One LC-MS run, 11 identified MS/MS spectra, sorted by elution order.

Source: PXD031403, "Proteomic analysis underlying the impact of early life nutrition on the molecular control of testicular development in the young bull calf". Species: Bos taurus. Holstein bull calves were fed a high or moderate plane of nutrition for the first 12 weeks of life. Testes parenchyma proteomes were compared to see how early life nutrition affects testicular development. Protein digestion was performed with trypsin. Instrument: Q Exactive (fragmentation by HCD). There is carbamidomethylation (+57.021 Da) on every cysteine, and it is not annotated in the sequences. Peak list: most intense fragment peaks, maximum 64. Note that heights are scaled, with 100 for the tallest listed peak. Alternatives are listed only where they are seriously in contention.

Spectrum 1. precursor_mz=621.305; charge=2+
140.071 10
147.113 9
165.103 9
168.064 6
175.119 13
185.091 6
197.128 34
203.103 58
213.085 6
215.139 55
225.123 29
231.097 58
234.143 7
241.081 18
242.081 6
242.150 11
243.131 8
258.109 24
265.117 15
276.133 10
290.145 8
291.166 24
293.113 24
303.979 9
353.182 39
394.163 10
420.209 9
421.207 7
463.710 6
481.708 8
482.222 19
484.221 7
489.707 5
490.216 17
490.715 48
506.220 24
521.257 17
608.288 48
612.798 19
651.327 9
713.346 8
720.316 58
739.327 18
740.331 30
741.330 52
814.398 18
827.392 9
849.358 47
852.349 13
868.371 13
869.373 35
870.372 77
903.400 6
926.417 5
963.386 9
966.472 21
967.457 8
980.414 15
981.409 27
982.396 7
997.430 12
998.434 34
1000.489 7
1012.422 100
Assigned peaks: y1 (147.113), y2 (234.143), b2 (276.133), prec-NH3 2+ (612.798), y6 (651.327), b8-H2O (903.400), y9 (966.472)
Ranking:
* FQDTVTQTSSK (confidence 90%)
Precursor neutral mass: 1240.595 Da
Apparently also in the isolation window: ELQEMSTEGSK/2 at m/z 619.78, with b2 (243.131), y3 (291.166), y4 (420.209), y5 (521.257), y6 (608.288), y7 (739.327), y8 (868.371)

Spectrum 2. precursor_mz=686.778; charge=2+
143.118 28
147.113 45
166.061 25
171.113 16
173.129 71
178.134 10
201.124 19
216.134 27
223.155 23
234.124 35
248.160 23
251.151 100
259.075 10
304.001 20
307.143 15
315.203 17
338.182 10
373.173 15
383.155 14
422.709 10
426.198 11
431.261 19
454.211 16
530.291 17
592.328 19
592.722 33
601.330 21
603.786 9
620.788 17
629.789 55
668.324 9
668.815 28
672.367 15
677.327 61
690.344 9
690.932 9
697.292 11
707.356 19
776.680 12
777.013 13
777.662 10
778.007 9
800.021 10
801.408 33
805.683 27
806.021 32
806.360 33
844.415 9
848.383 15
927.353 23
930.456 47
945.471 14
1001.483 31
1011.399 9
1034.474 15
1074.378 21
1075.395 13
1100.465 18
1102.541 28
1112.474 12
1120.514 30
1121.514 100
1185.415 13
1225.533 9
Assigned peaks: a2 (143.118), y1 (147.113), b2 (171.113), y2 (307.143), y3 (454.211), y9-H2O 2+ (592.722), y5 (697.292), y7 (927.353), y8 (1074.378), y9-NH3 (1185.415)
Ranking:
* AVQM[Oxidation]DDDQFCK (confidence 90%)
Precursor neutral mass: 1371.541 Da
Apparently also in the isolation window: GDVTAEEAAGASPAK/2 at m/z 687.33, with y3 (315.203), b4 (373.173), y6 (530.291), y7 (601.330), y8 (672.367), y9 (801.408), y10 (930.456), y11 (1001.483), y12 (1102.541)

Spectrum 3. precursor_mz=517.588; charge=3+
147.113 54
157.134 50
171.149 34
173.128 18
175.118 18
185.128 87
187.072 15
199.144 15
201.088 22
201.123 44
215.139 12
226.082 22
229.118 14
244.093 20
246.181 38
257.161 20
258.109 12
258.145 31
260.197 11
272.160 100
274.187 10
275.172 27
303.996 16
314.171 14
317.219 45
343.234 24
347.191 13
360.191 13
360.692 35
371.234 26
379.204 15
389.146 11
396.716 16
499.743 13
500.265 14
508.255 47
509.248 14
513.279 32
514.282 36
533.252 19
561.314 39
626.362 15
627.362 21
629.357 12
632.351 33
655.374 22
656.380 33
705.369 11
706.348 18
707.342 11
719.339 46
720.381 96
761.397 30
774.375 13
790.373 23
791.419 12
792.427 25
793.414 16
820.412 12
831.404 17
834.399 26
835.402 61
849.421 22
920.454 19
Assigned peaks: y1 (147.113), internal GEG-H2O (226.082), internal GEG (244.093), internal GAE (258.109), y2-H2O (258.145), b6-H2O 2+ (272.160), y3 (347.191), y5 (533.252), b6 (561.314), b7 (632.351), y15 2+ (707.342), b8 (761.397), y8 (790.373)
Ranking:
* HVGPLGAEAGEGEAEK (confidence 90%)
Precursor neutral mass: 1549.742 Da

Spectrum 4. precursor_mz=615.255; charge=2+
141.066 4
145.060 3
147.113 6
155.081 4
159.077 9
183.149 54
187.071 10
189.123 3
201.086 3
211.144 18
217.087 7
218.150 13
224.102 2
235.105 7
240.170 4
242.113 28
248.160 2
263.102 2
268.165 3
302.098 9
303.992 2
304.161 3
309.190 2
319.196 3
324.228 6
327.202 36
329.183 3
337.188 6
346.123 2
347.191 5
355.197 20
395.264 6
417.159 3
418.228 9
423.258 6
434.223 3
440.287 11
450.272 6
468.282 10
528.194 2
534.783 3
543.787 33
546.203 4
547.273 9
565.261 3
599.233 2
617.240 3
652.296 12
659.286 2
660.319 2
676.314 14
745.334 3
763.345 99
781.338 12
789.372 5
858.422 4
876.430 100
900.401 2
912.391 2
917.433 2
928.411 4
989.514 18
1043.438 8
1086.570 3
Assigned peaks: y1 (147.113), a2 (159.077), b2 (187.071), y2 (248.160), b3 (302.098), y3 (319.196), y4 (434.223), y5 (565.261), y6 (652.296), y7 (781.338), y8 (928.411), y9 (1043.438)
Ranking:
* GEDFESMDATK (confidence 90%)
Precursor neutral mass: 1228.495 Da
Apparently also in the isolation window: SGPILSEEAEAK/2 at m/z 615.81, with b2 (145.060), y2 (218.150), b3 (242.113), y3 (347.191), b4 (355.197), y4 (418.228), b5 (468.282), y5 (547.273), y6 (676.314), y7 (763.345), y8 (876.430), y9 (989.514), y10 (1086.570)

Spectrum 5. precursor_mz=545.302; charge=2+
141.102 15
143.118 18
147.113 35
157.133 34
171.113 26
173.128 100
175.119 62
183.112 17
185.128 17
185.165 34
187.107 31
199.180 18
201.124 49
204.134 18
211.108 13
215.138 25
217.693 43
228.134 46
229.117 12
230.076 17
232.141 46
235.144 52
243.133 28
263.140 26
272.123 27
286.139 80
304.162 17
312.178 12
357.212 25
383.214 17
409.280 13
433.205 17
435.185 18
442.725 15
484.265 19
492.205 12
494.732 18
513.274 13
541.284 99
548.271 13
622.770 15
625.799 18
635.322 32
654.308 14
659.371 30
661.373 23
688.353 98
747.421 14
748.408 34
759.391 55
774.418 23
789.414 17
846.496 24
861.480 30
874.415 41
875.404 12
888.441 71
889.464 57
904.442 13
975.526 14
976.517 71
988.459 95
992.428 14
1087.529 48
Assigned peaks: y1 (147.113), a2 (173.128), b2-H2O (183.112), b2 (201.124), y6 (661.373), y8 (889.464), y9 (976.517)
Ranking:
* ISDLCVALAK (confidence 90%)
Precursor neutral mass: 1088.589 Da
Apparently also in the isolation window: LGDVYVNDAFGTAHR/3 at m/z 545.60, with b2 (171.113), y1 (175.119), b3 (286.139), y2 (312.178), y3 (383.214), y4 (484.265), y5 (541.284), b5 (548.271), y6 (688.353), y7 (759.391), y8 (874.415), y9 (988.459), y10 (1087.529)

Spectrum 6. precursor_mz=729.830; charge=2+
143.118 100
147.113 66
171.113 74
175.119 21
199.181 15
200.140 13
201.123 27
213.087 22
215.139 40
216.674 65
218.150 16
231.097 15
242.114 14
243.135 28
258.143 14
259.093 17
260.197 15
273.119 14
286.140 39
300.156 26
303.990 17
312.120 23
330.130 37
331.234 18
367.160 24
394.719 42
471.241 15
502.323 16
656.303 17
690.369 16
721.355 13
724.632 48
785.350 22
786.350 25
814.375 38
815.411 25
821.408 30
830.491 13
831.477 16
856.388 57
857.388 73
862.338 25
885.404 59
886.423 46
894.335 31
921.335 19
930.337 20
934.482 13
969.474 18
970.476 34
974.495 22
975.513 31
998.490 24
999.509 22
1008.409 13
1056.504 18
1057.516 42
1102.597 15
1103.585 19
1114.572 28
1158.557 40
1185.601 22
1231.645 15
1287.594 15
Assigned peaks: y1 (147.113), a2 (231.097), b2 (259.093), b3-H2O (312.120), b3 (330.130), y11-H2O 2+ (656.303), y7-CH4SO (821.408), y7 (885.404), y8 (998.490)
Ranking:
* EEAMIAYVEEM[Oxidation]K (confidence 99%)
Precursor neutral mass: 1457.645 Da

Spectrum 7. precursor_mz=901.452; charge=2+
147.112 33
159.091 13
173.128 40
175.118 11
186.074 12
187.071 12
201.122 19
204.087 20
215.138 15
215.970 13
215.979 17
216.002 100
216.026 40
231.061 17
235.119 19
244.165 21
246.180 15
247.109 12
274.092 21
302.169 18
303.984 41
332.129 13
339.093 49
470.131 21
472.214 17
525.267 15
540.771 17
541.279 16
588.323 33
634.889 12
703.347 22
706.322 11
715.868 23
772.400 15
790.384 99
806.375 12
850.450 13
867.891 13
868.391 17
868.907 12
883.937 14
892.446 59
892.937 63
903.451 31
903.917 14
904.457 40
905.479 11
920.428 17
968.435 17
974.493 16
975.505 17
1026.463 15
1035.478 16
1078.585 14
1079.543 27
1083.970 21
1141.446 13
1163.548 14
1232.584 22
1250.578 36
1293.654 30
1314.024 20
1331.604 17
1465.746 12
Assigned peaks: y1 (147.112), b6-H2O (706.322), y12 2+ (715.868), y13 2+ (772.400), b7-NH3 (806.375), y7 (850.450), prec-H2O 2+ (892.446), prec-NH3 2+ (892.937), y9 (1078.585), y11 (1293.654)
Ranking:
* EELHSQVELLNSFEK (confidence 90%)
Precursor neutral mass: 1800.889 Da

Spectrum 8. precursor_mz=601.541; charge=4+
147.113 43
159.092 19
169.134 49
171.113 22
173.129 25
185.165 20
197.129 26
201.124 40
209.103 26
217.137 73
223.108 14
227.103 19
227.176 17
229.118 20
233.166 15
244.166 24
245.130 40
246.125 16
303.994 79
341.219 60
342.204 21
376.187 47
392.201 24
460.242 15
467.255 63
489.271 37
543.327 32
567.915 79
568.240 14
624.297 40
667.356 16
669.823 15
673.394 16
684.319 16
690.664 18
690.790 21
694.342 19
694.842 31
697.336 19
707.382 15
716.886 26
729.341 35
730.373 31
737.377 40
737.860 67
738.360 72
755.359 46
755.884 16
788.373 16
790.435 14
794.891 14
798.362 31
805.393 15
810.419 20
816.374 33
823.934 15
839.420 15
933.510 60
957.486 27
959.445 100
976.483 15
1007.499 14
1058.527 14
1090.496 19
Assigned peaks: y1 (147.113), imm. W (159.092), y3 2+ (171.113), b2 (209.103), y2 (244.166), y3 (341.219), internal PFF (392.201), y11 2+ (694.342), y11 2+ isotope (694.842), y6 (707.382), b6 (729.341), y12 2+ (737.860), y12 2+ isotope (738.360), a7 (788.373), b7-H2O (798.362), b7 (816.374)
Ranking:
* AHPFFESISWEDLHHQTPPK (confidence 90%)
Precursor neutral mass: 2402.135 Da

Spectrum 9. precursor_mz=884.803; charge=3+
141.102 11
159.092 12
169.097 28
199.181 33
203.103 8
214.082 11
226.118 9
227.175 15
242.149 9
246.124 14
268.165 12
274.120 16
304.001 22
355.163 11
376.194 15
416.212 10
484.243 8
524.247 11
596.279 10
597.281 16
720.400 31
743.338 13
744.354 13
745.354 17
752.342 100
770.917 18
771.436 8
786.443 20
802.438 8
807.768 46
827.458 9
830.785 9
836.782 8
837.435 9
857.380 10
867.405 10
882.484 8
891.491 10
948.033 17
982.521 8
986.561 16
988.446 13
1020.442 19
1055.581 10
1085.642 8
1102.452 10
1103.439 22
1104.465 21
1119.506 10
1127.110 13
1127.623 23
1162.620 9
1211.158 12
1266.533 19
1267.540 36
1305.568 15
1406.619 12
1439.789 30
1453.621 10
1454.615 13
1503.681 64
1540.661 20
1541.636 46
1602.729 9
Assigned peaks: b3-H2O (214.082), y4 (416.212), y13 2+ (720.400), y14 2+ (770.917), y7 (786.443), y23 3+ (807.768), y15 2+ (827.458), y24 3+ (836.782), y16-H2O 2+ (882.484), y16 2+ (891.491), y17 2+ (948.033), y9 (986.561), y10 (1085.642), y21 2+ (1127.110), y22 2+ (1162.620), y23 2+ (1211.158), y13 (1439.789)
Ranking:
* GSSPAGSDVIQLTPQEVTVTLRPGDK (confidence 90%)
Precursor neutral mass: 2651.387 Da

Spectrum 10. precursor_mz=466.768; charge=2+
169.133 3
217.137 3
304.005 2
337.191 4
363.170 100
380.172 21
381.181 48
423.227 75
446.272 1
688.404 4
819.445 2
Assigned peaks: a2 (217.137), y3 (446.272), y5 (688.404), y6 (819.445)
Ranking:
* LMLEWIK (confidence 90%)
Precursor neutral mass: 931.521 Da

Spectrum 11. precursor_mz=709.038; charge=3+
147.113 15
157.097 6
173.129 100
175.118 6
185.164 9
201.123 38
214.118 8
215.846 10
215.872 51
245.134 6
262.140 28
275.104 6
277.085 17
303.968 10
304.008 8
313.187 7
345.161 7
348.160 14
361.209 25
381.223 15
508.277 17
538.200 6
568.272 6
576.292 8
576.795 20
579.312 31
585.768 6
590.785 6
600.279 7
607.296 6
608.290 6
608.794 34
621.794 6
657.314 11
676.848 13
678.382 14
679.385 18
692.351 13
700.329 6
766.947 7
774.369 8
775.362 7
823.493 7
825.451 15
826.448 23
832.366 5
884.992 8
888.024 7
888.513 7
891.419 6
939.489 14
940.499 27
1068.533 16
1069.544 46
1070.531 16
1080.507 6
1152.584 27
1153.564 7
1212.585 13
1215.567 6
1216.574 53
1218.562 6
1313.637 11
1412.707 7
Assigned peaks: y1 (147.113), b2 (157.097), b4 (313.187), y3 (381.223), y11 2+ (657.314), y6 (774.369), y10 (1212.585), y11 (1313.637), y12 (1412.707)
Ranking:
* GVVGGVMIVTPNNIMFDPHK (confidence 90%)
Precursor neutral mass: 2124.092 Da
Apparently also in the isolation window: TVM[Oxidation]ENFVAFVDK/2 at m/z 708.35, with b2 (201.123), y2 (262.140), b3 (348.160), y3 (361.209), y4 (508.277), y5 (579.312), y6 (678.382), y7 (825.451), y8 (939.489), y9 (1068.533), y10 (1215.567)